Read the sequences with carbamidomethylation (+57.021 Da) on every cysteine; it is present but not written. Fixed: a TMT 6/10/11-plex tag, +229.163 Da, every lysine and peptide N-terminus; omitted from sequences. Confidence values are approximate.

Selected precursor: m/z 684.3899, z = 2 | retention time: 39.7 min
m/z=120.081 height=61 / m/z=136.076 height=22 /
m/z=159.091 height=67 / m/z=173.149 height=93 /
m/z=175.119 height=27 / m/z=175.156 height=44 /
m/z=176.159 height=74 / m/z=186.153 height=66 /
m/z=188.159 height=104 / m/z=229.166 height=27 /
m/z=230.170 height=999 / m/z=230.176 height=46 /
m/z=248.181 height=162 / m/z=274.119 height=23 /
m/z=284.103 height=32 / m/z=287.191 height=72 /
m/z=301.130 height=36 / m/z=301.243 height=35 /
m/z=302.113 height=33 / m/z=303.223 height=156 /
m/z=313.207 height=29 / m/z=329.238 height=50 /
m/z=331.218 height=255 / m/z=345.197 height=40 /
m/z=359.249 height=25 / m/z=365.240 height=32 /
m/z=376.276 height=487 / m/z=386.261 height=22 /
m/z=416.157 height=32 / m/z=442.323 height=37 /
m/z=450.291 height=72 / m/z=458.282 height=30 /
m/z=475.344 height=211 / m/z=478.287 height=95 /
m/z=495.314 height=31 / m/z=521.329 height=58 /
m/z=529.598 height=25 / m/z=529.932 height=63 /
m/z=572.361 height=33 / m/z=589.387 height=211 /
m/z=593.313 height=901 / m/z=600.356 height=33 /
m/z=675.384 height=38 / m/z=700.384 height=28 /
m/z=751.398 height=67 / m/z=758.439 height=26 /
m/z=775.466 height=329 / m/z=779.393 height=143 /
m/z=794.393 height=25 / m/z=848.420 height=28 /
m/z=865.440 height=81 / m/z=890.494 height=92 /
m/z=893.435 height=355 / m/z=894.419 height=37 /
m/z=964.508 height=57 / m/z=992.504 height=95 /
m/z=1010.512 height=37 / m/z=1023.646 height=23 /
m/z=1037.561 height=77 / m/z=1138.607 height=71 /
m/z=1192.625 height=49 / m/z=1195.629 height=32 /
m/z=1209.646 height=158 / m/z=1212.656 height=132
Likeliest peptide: TFDWNVK, confident, 99%
Calculated mass: 1366.7651 Da
Matched intensity: 73%
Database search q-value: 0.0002
Neutral mass: 1366.765 Da
Residues whose order the peaks leave open: none
Peak assignments: 120.08 = imm. F, 159.09 = imm. W, 230.17 = whole tag, 274.12 = internal-DW-CO, 301.13 = internal-WN, 302.11 = internal-DW, 303.22 = a1, 331.22 = b1, 359.25 = y1-NH3, 376.28 = y1, 416.16 = internal-DWN, 450.29 = a2, 475.34 = y2, 478.29 = b2, 572.36 = y3-NH3, 589.39 = y3, 593.31 = b3, 675.38 = prec-H2O^2, 751.40 = a4, 758.44 = y4-NH3, 775.47 = y4, 779.39 = b4, 865.44 = a5, 890.49 = y5, 893.44 = b5, 964.51 = a6, 992.50 = b6, 1037.56 = y6

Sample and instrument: Organism(s): Rattus norvegicus. Experimental condition: material: whole brain. Enzyme: trypsin. Instrument: Orbitrap Fusion, HCD.